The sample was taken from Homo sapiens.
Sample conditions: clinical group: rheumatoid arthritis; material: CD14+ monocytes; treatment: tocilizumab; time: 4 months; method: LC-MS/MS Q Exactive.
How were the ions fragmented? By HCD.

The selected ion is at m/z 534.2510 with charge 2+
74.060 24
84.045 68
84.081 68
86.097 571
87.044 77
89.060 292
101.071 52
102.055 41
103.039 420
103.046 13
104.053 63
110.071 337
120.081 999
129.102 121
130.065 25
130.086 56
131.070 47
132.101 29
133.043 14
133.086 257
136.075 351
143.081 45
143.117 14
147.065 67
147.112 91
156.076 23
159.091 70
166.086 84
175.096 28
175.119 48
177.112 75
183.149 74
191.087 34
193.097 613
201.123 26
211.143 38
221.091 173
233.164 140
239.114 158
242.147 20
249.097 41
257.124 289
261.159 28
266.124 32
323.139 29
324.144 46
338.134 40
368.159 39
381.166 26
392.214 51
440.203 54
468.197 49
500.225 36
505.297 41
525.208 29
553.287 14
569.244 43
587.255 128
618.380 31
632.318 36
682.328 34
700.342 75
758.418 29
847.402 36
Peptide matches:
1. GYFLSGWHT	secure, 99%
Modified residues: none
Elemental formula: C52H66N12O13
Calculated mass: 1066.4872 Da
Precursor mass error: +0.2 ppm
Cleavages seen: 5 of 8
Protein match: Ficolin-1 (FCN1, O00602)
Location: 125-133
Order not fixed by the main ion series: G1-Y2, G6-W7, H8-T9
Interpreted peaks: 74.060 imm. T, 86.097 imm. L/I, 102.055 y1-H2O+, 110.071 imm. H, 120.081 imm. F, 136.075 imm. Y, 159.091 imm. W, 193.097 a2+, 201.123 internal LS, 221.091 b2+, 233.164 internal FL-CO, 239.114 y2-H2O+, 257.124 y2+, 261.159 internal FL, 324.144 internal WH, 368.159 b3+, 381.166 internal GWH, 468.197 internal SGWH, 500.225 y4+, 569.244 y5-H2O+, 587.255 y5+, 682.328 y6-H2O+, 700.342 y6+, 847.402 y7+